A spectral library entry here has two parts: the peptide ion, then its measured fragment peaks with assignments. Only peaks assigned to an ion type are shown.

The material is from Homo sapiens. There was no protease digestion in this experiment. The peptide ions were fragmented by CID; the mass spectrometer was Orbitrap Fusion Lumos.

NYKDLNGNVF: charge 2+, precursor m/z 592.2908
250.118=110 a2
265.154=51 y2
271.138=23 internal GNV
278.112=72 b2
385.182=18 internal NGNV
406.208=50 b3
436.218=48 y4
451.703=33 b8-NH3^2
460.215=100 b8^2
500.745=118 b9-H2O^2
501.237=354 b9-NH3^2
509.750=999 b9^2
526.752=40 y9-NH3^2
533.233=21 y5-NH3
550.261=57 y5
634.318=94 b5
731.334=19 b6-NH3
748.360=112 b6
778.373=55 y7
805.382=29 b7
889.441=28 y8-NH3
902.400=28 b8-NH3
906.466=185 y8
919.425=209 b8
1001.466=62 b9-NH3
1018.495=191 b9
Estimated probability: 99%

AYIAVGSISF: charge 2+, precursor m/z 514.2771
166.086=60 y1
235.107=61 b2
253.118=238 y2
345.176=944 internal GSIS
348.191=285 b3
366.201=74 y3
391.232=96 a4
419.228=999 b4
453.234=337 y4
490.300=200 a5
492.244=341 y5-H2O
518.296=263 b5
575.320=356 b6
609.322=464 y6
680.363=203 y7
Estimated probability: 99%

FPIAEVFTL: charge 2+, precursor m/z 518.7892
215.138=34 y2-H2O
217.133=80 a2
233.149=258 y2
245.128=65 b2
358.212=74 b3
362.207=224 y3-H2O
380.217=269 y3
461.275=251 y4-H2O
479.285=467 y4
558.292=818 b5
590.320=32 y5-H2O
657.360=535 b6
661.354=199 y6-H2O
774.441=327 y7-H2O
804.429=709 b7
887.469=128 b8-H2O
905.476=999 b8
Estimated probability: 99%

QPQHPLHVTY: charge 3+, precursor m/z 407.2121
136.075=152 Y immonium
182.081=497 y1
209.092=49 b2-NH3
237.115=50 b4-H2O^2
283.128=178 y2
337.150=328 b3-NH3
356.194=52 y6-H2O^2
365.199=219 y6^2
410.712=219 b7-H2O^2
424.723=59 y7-H2O^2
433.729=591 y7^2
460.247=334 b8-H2O^2
469.254=27 b8^2
473.224=172 b4-H2O
488.749=58 y8-H2O^2
489.246=94 y8-NH3^2
497.758=112 y8^2
510.771=634 b9-H2O^2
511.265=999 b9-NH3^2
519.776=84 b9^2
729.391=26 y6
Estimated probability: 99%

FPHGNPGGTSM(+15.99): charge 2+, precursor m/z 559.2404
166.053=115 y1
253.085=144 y2
309.130=396 internal HGN
393.143=184 y4-H2O
428.173=999 y9-H2O^2
468.209=389 b10-NH3^2
527.241=381 precursor-CH4SO^2
536.226=207 b5-NH3
565.230=707 y6
707.325=324 b7
764.352=127 b8
865.393=880 b9
952.431=751 b10
Estimated probability: 99%